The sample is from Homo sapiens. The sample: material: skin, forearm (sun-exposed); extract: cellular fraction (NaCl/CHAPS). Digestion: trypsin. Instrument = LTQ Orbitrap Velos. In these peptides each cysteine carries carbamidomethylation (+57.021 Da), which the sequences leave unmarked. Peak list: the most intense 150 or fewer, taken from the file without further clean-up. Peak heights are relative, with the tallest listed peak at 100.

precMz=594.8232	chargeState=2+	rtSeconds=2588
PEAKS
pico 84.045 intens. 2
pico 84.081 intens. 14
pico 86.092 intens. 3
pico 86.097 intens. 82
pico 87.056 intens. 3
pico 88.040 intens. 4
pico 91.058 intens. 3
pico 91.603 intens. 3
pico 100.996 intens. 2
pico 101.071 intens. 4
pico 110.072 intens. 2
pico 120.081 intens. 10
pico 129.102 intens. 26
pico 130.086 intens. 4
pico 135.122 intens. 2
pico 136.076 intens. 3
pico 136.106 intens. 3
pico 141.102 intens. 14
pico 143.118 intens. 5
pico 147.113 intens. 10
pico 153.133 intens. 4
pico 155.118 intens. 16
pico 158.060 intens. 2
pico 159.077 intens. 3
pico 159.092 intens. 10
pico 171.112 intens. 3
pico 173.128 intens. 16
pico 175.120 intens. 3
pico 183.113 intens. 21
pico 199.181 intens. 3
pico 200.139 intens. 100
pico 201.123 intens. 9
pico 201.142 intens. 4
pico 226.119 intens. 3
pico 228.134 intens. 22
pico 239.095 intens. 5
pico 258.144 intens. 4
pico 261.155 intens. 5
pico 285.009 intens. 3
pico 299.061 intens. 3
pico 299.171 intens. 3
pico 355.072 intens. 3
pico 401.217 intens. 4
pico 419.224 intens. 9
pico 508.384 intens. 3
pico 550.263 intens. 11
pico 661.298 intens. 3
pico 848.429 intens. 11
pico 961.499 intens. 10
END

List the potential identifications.
NIIGLQMGTNK
Conf.: confident, 99%

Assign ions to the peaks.
84.045 is imm Q-NH3, 84.081 is imm K-NH3, 86.097 is imm L/I, 87.056 is a1, 101.071 is imm Q, 129.102 is y1-H2O, 130.086 is y1-NH3, 143.118 is IG-CO internal, 147.113 is y1, 159.077 is GT internal, 171.112 is IG internal, 200.139 is a2, 201.142 is a2 13C, 228.134 is b2, 261.155 is y2, 299.171 is GLQ internal, 401.217 is y4-H2O, 419.224 is y4, 550.263 is y5, 661.298 is y6-NH3, 848.429 is y8

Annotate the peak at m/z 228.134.
The identity of the m/z 228.134 peak is b2: the first 2 residues (NI), charge 1+.